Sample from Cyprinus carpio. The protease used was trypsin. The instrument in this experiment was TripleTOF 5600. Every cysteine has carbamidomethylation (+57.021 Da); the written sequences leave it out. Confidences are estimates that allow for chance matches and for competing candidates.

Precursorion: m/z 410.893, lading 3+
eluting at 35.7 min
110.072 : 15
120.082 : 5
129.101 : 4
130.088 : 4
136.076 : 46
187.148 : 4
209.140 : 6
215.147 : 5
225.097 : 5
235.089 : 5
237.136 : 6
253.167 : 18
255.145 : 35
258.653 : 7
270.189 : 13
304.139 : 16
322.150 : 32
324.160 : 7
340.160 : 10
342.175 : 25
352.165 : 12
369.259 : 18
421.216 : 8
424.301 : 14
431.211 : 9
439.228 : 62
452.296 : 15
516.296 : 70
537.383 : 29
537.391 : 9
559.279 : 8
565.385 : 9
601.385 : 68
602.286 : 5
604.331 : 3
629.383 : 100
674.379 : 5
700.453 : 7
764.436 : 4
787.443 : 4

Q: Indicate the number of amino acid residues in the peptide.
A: Number of residues: 10.

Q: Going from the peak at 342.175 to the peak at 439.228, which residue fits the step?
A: The gap comes to 97.053. The residue that fits is proline (P), residue mass 97.053.

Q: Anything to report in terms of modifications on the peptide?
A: Yes, it has oxidation on M4.

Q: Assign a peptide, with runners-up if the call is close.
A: {"IRVM[Oxidation]LYPSHV": "99%"}

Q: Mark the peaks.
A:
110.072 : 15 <immonium H>
120.082 : 5 <none>
129.101 : 4 <none>
130.088 : 4 <none>
136.076 : 46 <immonium Y>
187.148 : 4 <none>
209.140 : 6 <none>
215.147 : 5 <none>
225.097 : 5 <SH internal>
235.089 : 5 <none>
237.136 : 6 <y(2)-18>
253.167 : 18 <b(2)-17>
255.145 : 35 <y(2)>
258.653 : 7 <b(4)(2+)>
270.189 : 13 <b(2)>
304.139 : 16 <PSH-18 internal>
322.150 : 32 <PSH internal>
324.160 : 7 <y(3)-18>
340.160 : 10 <none>
342.175 : 25 <y(3)>
352.165 : 12 <none>
369.259 : 18 <b(3)>
421.216 : 8 <y(4)-18>
424.301 : 14 <none>
431.211 : 9 <none>
439.228 : 62 <y(4)>
452.296 : 15 <b(4)-64>
516.296 : 70 <b(4)>
537.383 : 29 <none>
537.391 : 9 <none>
559.279 : 8 <none>
565.385 : 9 <none>
601.385 : 68 <a(5)>
602.286 : 5 <y(5)>
604.331 : 3 <none>
629.383 : 100 <b(5)>
674.379 : 5 <none>
700.453 : 7 <none>
764.436 : 4 <none>
787.443 : 4 <none>

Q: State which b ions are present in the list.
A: b2, b3, b4 and b5.

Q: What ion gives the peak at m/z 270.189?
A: The annotation at m/z 270.189 is b(2), which stands for the first 2 residues (IR), charge 1+.